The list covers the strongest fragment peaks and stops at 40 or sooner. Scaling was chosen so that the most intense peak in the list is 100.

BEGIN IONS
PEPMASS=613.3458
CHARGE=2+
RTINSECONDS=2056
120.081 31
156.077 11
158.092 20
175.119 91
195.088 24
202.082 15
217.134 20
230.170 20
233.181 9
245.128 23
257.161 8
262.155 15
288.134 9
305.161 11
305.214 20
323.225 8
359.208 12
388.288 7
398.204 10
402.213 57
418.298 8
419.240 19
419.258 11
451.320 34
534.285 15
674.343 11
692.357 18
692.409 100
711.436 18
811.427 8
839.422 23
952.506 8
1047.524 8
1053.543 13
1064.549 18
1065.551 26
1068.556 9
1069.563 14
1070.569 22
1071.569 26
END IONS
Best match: [TMTpro]-NDGTFLVR
ID confidence: confident, 99%
Mods: a TMTpro tag on the N-terminus
Formula: C48[13C]7H89N13[15N]2O16
Theoretical neutral mass: 1224.6787 Da
Share of listed intensity explained: 44%
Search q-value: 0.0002
Protein match: Protein O-glucosyltransferase 3 (Poglut3, Q566E5)
Residues whose order the peaks leave open: G3-T4
Labelled peaks:
mz,ion
175.119,y1
692.409,y6
419.258,b1
534.285,b2
692.357,b4
839.422,b5
952.506,b6
158.092,y1-NH3
257.161,y2-NH3
674.343,b4-H2O
811.427,a5
120.081,imm F
305.214,cleaved tag

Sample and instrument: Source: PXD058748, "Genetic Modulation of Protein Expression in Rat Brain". Species of origin: Rattus norvegicus. Sample details: material: whole brain. Digestion was done with trypsin. The peptide ions were fragmented by HCD; the mass spectrometer was Orbitrap Fusion.